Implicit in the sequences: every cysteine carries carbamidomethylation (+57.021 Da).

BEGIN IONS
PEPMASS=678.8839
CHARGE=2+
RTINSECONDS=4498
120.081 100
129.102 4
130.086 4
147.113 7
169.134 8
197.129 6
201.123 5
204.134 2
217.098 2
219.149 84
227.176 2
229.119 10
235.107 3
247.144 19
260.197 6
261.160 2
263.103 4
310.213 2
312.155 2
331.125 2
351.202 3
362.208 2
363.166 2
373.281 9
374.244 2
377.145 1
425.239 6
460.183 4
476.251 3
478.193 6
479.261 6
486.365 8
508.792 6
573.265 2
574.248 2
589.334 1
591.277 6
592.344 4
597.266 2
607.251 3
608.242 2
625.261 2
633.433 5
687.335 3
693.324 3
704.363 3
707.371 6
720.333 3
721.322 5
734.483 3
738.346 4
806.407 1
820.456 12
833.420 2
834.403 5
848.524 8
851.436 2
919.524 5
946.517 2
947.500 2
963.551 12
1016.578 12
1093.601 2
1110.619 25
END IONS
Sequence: FVFDNTFLLLK, confident
PTMs: none
Calculated monoisotopic mass: 1355.7489 Da
Precursor mass error: +3.2 ppm
Explained intensity: 68%
Cleavages seen: 9 of 10
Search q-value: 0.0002
Observed mass: 1355.753 Da
Peptide ends: one end was not made by the enzyme
Assigned peaks:
imm(F) 120.081
y1-H2O 129.102
y1-NH3 130.086
y1 147.113
a2 219.149
internal LL 227.176
internal FD-CO 235.107
b2 247.144
y2 260.197
internal FL 261.160
internal FD 263.103
internal DNT 331.125
internal TFL 362.208
internal NTF 363.166
y3 373.281
internal FLL 374.244
internal FDN 377.145
internal NTFL 476.251
internal FDNT 478.193
y4 486.365
y5 633.433
y6 734.483
y7 848.524
y8-NH3 946.517
y8 963.551
y9-NH3 1093.601
y9 1110.619

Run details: The protein sample was treated with trypsin for digestion. How were the spectra acquired? On Orbitrap Exploris 480, using HCD.